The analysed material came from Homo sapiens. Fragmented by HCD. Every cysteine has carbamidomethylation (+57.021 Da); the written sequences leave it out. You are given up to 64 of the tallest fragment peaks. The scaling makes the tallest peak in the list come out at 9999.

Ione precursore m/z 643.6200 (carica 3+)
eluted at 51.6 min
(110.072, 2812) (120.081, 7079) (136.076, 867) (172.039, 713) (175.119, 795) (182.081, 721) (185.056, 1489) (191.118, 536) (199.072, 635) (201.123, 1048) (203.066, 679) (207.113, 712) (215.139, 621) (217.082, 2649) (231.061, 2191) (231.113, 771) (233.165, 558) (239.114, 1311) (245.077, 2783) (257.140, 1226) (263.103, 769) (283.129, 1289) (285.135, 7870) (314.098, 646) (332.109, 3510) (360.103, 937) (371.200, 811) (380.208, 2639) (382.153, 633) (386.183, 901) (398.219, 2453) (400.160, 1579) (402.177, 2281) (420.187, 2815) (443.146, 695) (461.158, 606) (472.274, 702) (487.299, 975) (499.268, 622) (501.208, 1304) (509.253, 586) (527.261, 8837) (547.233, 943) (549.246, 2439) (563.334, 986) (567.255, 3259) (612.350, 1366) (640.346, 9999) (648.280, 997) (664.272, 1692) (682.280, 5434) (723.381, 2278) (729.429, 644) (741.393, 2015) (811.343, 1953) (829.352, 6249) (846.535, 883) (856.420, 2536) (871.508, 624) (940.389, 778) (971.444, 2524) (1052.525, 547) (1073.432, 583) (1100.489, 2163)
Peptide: HFIEITDDQFDFHTY picked at isotope +1 (80%); HFIEITDDQ(deam)FDFHTY (10%)
Deamidation and a 13C precursor both add about 1 Da.
Species: Homo sapiens
Precursor neutral mass: 1927.838 Da (M+1 peak)
Peak labels for the leading candidate:
(110.072, 2812)[H immonium] (120.081, 7079)[F immonium] (136.076, 867)[Y immonium] (172.039, 713)[?] (175.119, 795)[?] (182.081, 721)[y1] (185.056, 1489)[?] (191.118, 536)[?] (199.072, 635)[int. TD-H2O] (201.123, 1048)[?] (203.066, 679)[int. DD-CO] (207.113, 712)[?] (215.139, 621)[int. IT] (217.082, 2649)[int. TD] (231.061, 2191)[int. DD] (231.113, 771)[?] (233.165, 558)[?] (239.114, 1311)[int. HT] (245.077, 2783)[?] (257.140, 1226)[a2] (263.103, 769)[int. FD] (283.129, 1289)[y2] (285.135, 7870)[b2] (314.098, 646)[int. TDD-H2O] (332.109, 3510)[int. TDD] (360.103, 937)[?] (371.200, 811)[b6++] (380.208, 2639)[b3-H2O] (382.153, 633)[?] (386.183, 901)[int. FHT] (398.219, 2453)[b3] (400.160, 1579)[int. DFH] (402.177, 2281)[y3-H2O] (420.187, 2815)[y3] (443.146, 695)[?] (461.158, 606)[?] (472.274, 702)[?] (487.299, 975)[?] (499.268, 622)[a4] (501.208, 1304)[int. DFHT] (509.253, 586)[b4-H2O] (527.261, 8837)[b4] (547.233, 943)[int. FDFH] (549.246, 2439)[y4-H2O] (563.334, 986)[?] (567.255, 3259)[y4] (612.350, 1366)[a5] (640.346, 9999)[b5] (648.280, 997)[?] (664.272, 1692)[y5-H2O] (682.280, 5434)[y5] (723.381, 2278)[b6-H2O] (729.429, 644)[?] (741.393, 2015)[b6] (811.343, 1953)[y6-H2O] (829.352, 6249)[y6] (846.535, 883)[?] (856.420, 2536)[b7] (871.508, 624)[?] (940.389, 778)[y7-NH3] (971.444, 2524)[b8] (1052.525, 547)[?] (1073.432, 583)[?] (1100.489, 2163)[?]